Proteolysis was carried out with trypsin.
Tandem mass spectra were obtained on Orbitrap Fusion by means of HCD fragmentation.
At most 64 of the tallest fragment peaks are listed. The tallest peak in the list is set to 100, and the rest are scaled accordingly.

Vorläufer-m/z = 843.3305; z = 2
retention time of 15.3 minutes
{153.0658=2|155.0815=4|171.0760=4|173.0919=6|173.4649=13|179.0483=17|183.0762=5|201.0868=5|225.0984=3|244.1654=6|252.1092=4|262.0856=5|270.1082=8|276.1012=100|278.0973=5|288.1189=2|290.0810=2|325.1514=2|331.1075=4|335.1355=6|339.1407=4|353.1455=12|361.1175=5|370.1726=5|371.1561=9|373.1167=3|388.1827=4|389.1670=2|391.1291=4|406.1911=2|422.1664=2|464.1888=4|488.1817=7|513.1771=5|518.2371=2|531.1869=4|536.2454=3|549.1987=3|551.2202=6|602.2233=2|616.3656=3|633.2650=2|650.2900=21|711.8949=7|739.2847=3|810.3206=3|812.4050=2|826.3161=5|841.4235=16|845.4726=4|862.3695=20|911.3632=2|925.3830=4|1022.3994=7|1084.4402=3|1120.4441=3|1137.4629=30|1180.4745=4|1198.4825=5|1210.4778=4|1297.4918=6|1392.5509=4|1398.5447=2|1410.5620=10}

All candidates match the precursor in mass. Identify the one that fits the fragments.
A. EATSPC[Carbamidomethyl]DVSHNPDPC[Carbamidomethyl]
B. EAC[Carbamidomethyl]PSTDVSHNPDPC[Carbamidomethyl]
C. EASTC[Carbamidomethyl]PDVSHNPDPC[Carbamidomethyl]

Answer: C (EASTC[Carbamidomethyl]PDVSHNPDPC[Carbamidomethyl]). Matches among the b and y ions: 14 for A, 13 for B and 18 for C.

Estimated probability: 99%
Fragment matches: y1 179.0483 | y2 276.1012 | y3 391.1291 | y4 488.1817 | y5 602.2233 | y6 739.2847 | y7 826.3161 | y8 925.3830 | y10 1137.4629 | y11 1297.4918 | y12 1398.5447 | b2 201.0868 | b3 288.1189 | b4 389.1670 | b5 549.1987 | b10 1084.4402 | b11 1198.4825 | b13 1410.5620 | y3-H2O 373.1167 | y9-H2O 1022.3994 | y10-NH3 1120.4441 | b2-H2O 183.0762 | b3-H2O 270.1082 | b4-H2O 371.1561 | b5-H2O 531.1869 | b11-H2O 1180.4745 | b13-H2O 1392.5509 | a2 173.0919 | SH internal 225.0984 | HN internal 252.1092 | TC[Carbamidomethyl] internal 262.0856 | SHN internal 339.1407 | HNPD internal 464.1888 | PDVSH internal 536.2454 | PDVSHN internal 650.2900